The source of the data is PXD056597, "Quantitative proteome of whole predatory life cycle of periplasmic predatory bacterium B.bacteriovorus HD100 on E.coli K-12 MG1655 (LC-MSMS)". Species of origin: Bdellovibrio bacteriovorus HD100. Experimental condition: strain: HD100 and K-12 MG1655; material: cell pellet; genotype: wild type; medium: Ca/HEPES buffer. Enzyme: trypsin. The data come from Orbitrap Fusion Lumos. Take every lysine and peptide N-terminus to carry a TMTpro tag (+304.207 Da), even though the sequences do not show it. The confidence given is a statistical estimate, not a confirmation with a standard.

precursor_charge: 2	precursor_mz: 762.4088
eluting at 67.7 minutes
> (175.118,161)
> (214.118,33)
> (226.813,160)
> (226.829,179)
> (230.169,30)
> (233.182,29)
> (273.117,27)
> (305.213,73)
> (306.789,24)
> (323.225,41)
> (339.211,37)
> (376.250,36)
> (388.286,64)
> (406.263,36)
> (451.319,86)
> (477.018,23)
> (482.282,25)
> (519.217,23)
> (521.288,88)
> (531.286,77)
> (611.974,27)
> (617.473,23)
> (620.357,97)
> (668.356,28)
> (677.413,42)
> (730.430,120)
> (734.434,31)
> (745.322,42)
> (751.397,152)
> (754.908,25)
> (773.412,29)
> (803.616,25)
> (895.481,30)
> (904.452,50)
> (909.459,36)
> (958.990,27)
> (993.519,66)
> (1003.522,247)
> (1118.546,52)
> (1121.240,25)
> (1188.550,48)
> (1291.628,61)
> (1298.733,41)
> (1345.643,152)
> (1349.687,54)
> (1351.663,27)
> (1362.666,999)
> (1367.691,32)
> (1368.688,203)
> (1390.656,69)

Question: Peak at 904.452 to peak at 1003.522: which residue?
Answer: The gap is 99.070, which matches valine (V), residue mass 99.068.

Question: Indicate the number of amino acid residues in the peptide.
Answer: Length: 10 residues.

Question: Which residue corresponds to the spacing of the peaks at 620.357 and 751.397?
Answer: Peak-to-peak difference 131.040; matches methionine (M), residue mass 131.040.

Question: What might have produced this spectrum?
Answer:
1) TDVMLEQLDR: firm

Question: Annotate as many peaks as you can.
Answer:
y1 175.118
y4 531.286
y6 773.412
y7 904.452
y8 1003.522
y9 1118.546
b1 406.263
b2 521.288
b3 620.357
b4 751.397
b6 993.519
b9 1349.687
y2-NH3 273.117
whole tag 305.213

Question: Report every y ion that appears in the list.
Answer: y1, y4, y6, y7, y8 and y9.